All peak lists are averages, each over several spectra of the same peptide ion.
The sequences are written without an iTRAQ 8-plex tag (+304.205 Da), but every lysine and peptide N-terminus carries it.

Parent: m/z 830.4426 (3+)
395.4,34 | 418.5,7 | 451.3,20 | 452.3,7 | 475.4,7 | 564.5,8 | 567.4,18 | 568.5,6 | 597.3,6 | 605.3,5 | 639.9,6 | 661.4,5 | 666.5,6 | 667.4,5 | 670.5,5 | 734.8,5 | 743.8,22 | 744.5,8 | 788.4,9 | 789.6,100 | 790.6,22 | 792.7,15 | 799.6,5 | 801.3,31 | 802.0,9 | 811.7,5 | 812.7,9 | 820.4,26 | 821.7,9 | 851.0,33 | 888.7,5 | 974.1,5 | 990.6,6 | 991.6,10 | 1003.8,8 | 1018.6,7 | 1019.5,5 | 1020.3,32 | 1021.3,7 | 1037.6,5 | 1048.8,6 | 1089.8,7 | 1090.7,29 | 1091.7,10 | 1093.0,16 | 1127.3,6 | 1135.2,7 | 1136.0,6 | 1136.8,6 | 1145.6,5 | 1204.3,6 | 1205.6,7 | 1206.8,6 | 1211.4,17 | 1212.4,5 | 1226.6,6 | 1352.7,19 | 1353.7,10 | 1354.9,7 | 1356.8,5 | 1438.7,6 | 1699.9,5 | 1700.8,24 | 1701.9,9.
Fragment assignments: y4 (789.6); y4++ (395.4); b13++ (851.0); b16++ (1020.3); b12++ (801.3); y11-NH3++ or y11-H2O++ (820.4); b13 (1700.8); y4 isotope (790.6); b11++ (743.8); y1 (451.3); b13 isotope (1701.9); y2 (564.5); b2 (475.4); y1 isotope (452.3); b9-H2O++ (597.3); y8++ (639.9); b4 (661.4); y5 (888.7); b10++ (670.5)
Plausible peptides: {"AVGEDGNTYQFDVPQIK": "very high, 99%"}
Mods: only the fixed ones
Molecular formula: C97[13C]14H173N27[15N]2O35
Monoisotopic mass: 2488.3059 Da
Share of listed intensity explained: 52%
Bond coverage: 9 of 16
Species: Arabidopsis thaliana
Order not fixed by the main ion series: A1-V2, G3-E4, D5-Y9, P14-Q15

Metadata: Species sampled: Arabidopsis thaliana. The spectra were recorded with CID fragmentation. Fragment tolerance: 0.5 m/z.